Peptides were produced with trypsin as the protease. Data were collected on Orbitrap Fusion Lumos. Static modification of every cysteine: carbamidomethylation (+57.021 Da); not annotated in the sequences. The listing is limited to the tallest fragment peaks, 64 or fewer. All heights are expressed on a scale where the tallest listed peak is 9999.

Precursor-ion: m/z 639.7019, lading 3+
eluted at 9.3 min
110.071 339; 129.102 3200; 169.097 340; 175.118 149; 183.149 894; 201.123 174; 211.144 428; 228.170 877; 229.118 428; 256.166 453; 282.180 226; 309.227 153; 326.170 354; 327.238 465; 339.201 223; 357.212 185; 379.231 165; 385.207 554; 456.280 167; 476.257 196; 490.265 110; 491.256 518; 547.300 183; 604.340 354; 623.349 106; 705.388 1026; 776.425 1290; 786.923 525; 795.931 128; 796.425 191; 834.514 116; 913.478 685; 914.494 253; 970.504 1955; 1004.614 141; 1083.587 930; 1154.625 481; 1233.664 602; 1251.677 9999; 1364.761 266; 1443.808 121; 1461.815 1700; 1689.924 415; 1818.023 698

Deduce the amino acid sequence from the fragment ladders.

Neutral precursor mass: 1916.084 Da, from m/z 639.7019 at charge 3+.

Reading the y ions from the C-terminus, with water plus a proton (19.018) as the start:
y1 175.118: +156.100 = R
y? 491.256: +316.138 = possibly C(+57.02) + R
y? 604.340: +113.084 = L/I
y? 705.388: +101.048 = T
y? 776.425: +71.037 = A
y? 913.478: +137.053 = H
y? 970.504: +57.026 = G
y? 1083.587: +113.083 = L/I
y? 1154.625: +71.038 = A
y? 1251.677: +97.052 = P
y? 1364.761: +113.084 = L/I
y? 1461.815: +97.054 = P
y? 1689.924: +228.109 = possibly D + L/I, or E + V, or M + P
y? 1818.023: +128.099 = K
MH+ exceeds the last y ion by 99.07, corresponding to V

Reading the b ions from the N-terminus, with a proton (1.007) as the start:
b2 228.170: +227.163 = possibly K + V
b3 327.238: +99.068 = V
b4 456.280: +129.042 = E
b? 834.514: +378.234 = residues left unassigned
b? 1004.614: +170.100 = possibly A + V, or G + L/I

That gives VKVEPLPALGHATL[gap 316.138]R; these steps do not settle the rest. Each L may be isoleucine.

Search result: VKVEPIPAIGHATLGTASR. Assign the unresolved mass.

GTAS accounts for the 316.138 gap (calc. 316.138).
Peptide mass: 1916.084 Da (calculated).

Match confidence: 99%
Peak assignments:
ion	m/z
y1+	175.118
y5+	491.256
y6+	604.340
y7+	705.388
y8+	776.425
y9+	913.478
y10+	970.504
y11+	1083.587
y12+	1154.625
y13+	1251.677
y14+	1364.761
y15+	1461.815
y16++	795.931
y17+	1689.924
y18+	1818.023
b2+	228.170
b3+	327.238
b4+	456.280
b8+	834.514
b10+	1004.614
y13-H2O+	1233.664
y15-H2O+	1443.808
y16-H2O++	786.923
b2-NH3+	211.144
b3-H2O+	309.227
int. PA	169.097
int. VE-CO	201.123
int. VE	229.118
int. IPA	282.180
int. VEP	326.170
int. PAIG	339.201
int. KVE	357.212
int. PIPA	379.231
int. PAIGH	476.257
int. PAIGHA	547.300
immonium H	110.071